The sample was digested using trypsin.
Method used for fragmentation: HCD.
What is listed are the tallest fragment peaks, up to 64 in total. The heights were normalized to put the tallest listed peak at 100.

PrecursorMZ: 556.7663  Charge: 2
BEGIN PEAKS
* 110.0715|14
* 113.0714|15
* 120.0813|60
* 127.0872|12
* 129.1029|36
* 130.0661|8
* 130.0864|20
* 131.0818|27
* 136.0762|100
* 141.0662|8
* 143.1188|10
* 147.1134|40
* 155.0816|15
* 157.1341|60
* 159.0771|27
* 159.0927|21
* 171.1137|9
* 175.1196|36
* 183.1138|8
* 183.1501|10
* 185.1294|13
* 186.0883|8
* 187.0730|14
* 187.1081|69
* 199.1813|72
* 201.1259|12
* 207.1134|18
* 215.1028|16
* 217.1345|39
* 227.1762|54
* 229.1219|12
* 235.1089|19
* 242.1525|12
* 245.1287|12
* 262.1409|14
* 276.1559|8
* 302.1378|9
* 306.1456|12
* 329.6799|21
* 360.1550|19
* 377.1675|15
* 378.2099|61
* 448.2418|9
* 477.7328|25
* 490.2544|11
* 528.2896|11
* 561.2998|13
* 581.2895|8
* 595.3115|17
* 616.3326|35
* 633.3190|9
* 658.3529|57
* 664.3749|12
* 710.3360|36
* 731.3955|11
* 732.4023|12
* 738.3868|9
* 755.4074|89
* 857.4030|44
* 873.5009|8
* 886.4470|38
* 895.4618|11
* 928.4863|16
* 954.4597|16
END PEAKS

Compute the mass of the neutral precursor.
1111.518 Da, from (m/z − 1.00728) × 2.

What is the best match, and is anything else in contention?
GTPFDFTAEK
Estimated confidence: very high

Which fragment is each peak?
120.08: Imm-F
129.10: y1-H2O
130.09: y1-NH3
131.08: a2
141.07: b2-H2O
147.11: y1
159.08: b2
276.16: y2
302.14: int. TAE
360.16: int. PFD
448.24: y4
477.73: y8^2+
595.31: y5
710.34: y6
857.40: y7
954.46: y8

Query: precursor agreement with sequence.
Compared with the calculated m/z (556.7666), the error amounts to -0.5 ppm.

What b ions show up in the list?
b2.

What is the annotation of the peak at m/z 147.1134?
The ion observed at m/z 147.1134 is y1. It represents the last residue (K), charge 1+.